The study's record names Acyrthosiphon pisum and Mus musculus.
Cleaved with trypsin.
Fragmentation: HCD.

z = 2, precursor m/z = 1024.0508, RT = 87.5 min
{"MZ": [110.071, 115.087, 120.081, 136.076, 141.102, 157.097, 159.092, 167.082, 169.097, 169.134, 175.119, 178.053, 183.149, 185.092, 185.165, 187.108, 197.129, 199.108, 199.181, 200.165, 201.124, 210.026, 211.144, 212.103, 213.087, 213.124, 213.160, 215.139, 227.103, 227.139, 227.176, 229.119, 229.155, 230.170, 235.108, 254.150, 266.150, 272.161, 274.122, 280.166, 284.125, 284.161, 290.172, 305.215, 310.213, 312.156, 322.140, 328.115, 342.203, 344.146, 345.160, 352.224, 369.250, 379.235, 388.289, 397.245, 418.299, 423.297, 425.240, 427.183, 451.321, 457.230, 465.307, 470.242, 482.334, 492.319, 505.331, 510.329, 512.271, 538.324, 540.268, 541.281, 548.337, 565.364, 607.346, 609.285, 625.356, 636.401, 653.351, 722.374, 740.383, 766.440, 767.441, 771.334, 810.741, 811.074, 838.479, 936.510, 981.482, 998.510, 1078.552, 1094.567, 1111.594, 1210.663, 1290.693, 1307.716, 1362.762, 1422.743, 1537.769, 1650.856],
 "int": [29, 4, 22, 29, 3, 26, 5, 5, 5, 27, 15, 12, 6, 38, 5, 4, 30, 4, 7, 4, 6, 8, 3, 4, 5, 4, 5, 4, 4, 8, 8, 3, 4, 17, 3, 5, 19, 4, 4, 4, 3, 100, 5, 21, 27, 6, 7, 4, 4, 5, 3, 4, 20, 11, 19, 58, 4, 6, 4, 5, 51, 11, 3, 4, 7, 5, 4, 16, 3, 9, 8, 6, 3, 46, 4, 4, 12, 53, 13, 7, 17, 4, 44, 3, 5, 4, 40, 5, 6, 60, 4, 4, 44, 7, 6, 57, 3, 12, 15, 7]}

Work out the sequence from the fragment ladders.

The precursor at m/z 1024.0508 with charge 2+ has a neutral mass of 2046.087 Da.

y series, C-terminal end first, starting from the mass of water plus a proton (19.018):
y1 451.321: +432.303 = K(+304.21)
y2 565.364: +114.043 = N
y3 636.401: +71.037 = A
y4 767.441: +131.040 = M
y5 838.479: +71.038 = A
y6 998.510: +160.031 = C(+57.02)
y7 1111.594: +113.084 = L/I
y8 1210.663: +99.069 = V
y9 1307.716: +97.053 = P
y10 1422.743: +115.027 = D
y11 1537.769: +115.026 = D
y12 1650.856: +113.087 = L/I
Beyond the last y ion, up to the whole peptide (MH+): 396.24 = a gap that this step does not resolve

We read the b series from the N-terminus, starting from a proton (1.007):
b2 185.092: +184.085 = a gap that could be P + S
b3 284.161: +99.069 = V
b4 397.245: +113.084 = L/I
b5 510.329: +113.084 = L/I
b6 625.356: +115.027 = D
b7 740.383: +115.027 = D
b9 936.510: +196.127 = a gap that could be P + V

These singly charged ions give only part of the sequence: (184.085 Da)VLLDDPVLC[+57.0215]AMANK[+304.2071]. Each L may be isoleucine.

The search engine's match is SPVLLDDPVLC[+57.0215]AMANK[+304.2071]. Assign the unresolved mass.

The gap of 184.085 is SP, calculated 184.085.
Whole peptide: calculated 2046.081 Da, measured 2046.087.

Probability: 99%
Peaks accounted for:
ion	m/z
y1	451.321
y2	565.364
y3	636.401
y4	767.441
y5	838.479
y6	998.510
y7	1111.594
y8	1210.663
y9	1307.716
y10	1422.743
y11	1537.769
y12	1650.856
b2	185.092
b3	284.161
b4	397.245
b5	510.329
b6	625.356
b7	740.383
b9	936.510
y2-NH3	548.337
y6-NH3	981.482
y7-NH3	1094.567
y9-NH3	1290.693
b2-H2O	167.082
b3-H2O	266.150
b4-H2O	379.235
b5-H2O	492.319
b6-H2O	607.346
b7-H2O	722.374
a2	157.097
a4	369.250
a5	482.334
internal PV-CO	169.134
internal VL-CO	185.165
internal PV	197.129
internal LL-CO	199.181
internal LD-CO	201.124
internal DP	213.087
internal VL	213.160
internal LL	227.176
internal LD	229.119
internal LC[+57.0215]	274.122
internal PVL	310.213
internal DPV	312.156
internal DDP	328.115
internal LLD	342.203
internal LDD	344.146
internal LC[+57.0215]A	345.160
internal PVLL	423.297
internal DPVL	425.240
internal DDPV	427.183
internal LLDD	457.230
internal PVLC[+57.0215]	470.242
internal PVLLD	538.324
internal PVLC[+57.0215]A	541.281
internal PVLLDD	653.351
cleaved tag	305.215